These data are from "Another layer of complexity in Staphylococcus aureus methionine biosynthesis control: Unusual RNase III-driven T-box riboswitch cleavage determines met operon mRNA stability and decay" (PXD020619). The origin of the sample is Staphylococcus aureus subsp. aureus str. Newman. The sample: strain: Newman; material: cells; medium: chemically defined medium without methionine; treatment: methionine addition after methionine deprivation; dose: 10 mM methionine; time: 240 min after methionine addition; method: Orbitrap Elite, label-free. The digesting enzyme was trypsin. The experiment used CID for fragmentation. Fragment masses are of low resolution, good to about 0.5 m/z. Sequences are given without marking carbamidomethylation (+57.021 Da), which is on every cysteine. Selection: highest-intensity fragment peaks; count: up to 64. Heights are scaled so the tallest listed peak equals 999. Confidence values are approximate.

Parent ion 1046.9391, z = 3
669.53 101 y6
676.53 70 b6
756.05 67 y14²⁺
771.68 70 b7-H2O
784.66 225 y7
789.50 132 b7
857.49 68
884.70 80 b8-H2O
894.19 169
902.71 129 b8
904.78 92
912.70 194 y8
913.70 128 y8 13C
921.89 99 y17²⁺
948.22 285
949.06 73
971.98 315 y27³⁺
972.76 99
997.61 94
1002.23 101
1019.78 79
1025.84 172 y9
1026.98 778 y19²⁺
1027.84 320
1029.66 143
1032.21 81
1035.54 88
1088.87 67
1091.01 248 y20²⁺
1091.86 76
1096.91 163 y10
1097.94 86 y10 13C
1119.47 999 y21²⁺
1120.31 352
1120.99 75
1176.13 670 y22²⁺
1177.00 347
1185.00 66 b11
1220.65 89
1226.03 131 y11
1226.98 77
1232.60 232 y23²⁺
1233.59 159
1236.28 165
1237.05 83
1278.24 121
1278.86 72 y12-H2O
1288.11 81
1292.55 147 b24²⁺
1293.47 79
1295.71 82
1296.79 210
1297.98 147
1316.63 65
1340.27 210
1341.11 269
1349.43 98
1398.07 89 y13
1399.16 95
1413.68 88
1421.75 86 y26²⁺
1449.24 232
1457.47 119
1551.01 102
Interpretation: LLAYSQLLGKPITTELTAEALKDIIQAPK
Confidence: 99%
Modifications: none | Matched intensity: 52% | Cleavages seen: 18 of 28 | Protein's organism: Staphylococcus aureus | Precursor neutral mass: 3137.795 Da | Order taken from the database: Y4-Q6, T13-E15, T17-A18, I25-K29